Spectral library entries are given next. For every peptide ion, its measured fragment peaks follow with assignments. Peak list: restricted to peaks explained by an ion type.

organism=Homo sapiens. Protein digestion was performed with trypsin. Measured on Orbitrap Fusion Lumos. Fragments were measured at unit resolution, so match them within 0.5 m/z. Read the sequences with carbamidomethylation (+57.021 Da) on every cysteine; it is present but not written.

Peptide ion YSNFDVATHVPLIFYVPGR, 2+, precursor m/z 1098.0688
175.16 (108) y1
329.16 (323) y3
627.30 (113) b5
726.34 (145) b6
738.35 (144) y6
880.35 (141) b8-H2O
1017.42 (172) b9-H2O
1035.51 (261) b9
1061.56 (999) y9
1062.65 (523) y9 isotope
1134.41 (348) b10
1135.48 (235) b10 isotope
1160.68 (337) y10
1161.65 (260) y10 isotope
1297.76 (157) y11
1398.80 (140) y12
1399.74 (139) y12 isotope
1469.79 (216) y13
1470.80 (110) y13 isotope
Chance of being right: 99%

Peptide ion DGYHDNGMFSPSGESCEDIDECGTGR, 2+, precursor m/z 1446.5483
175.27 (155) y1
232.18 (245) y2
333.28 (156) y3
390.22 (179) y4
445.14 (255) a4
473.28 (423) b4
474.10 (145) b4 isotope
550.26 (407) y5
551.34 (127) y5 isotope
588.26 (484) b5
589.30 (104) b5 isotope
679.29 (999) y6
680.28 (137) y6 isotope
685.22 (148) b6-NH3
702.24 (358) b6
703.22 (187) b6 isotope
742.18 (118) b7-NH3
759.21 (410) b7
794.24 (303) y7
890.29 (590) b8
891.33 (267) b8 isotope
907.44 (524) y8
908.28 (308) y8 isotope
1009.40 (116) a9
1019.43 (212) b9-H2O
1022.44 (193) y9
1023.36 (119) y9 isotope
1037.38 (521) b9
1038.34 (252) b9 isotope
1106.45 (290) b10-H2O
1124.36 (438) b10
1125.32 (312) b10 isotope
1151.42 (132) y10
1152.43 (112) y10 isotope
1221.56 (150) b11
1311.51 (113) y11
1398.59 (166) y12
1399.61 (100) y12 isotope
1494.53 (112) b14
Chance of being right: 99%

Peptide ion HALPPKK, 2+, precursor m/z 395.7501
129.09 (999) y1-H2O
147.04 (631) y1
181.15 (241) a2
209.13 (646) b2
275.24 (166) y2
304.22 (615) b3-H2O
322.24 (600) b3
372.27 (214) y3
419.25 (176) b4
469.29 (705) y4
470.35 (196) y4 isotope
516.31 (67) b5
582.49 (163) y5
653.46 (120) y6
Chance of being right: 99%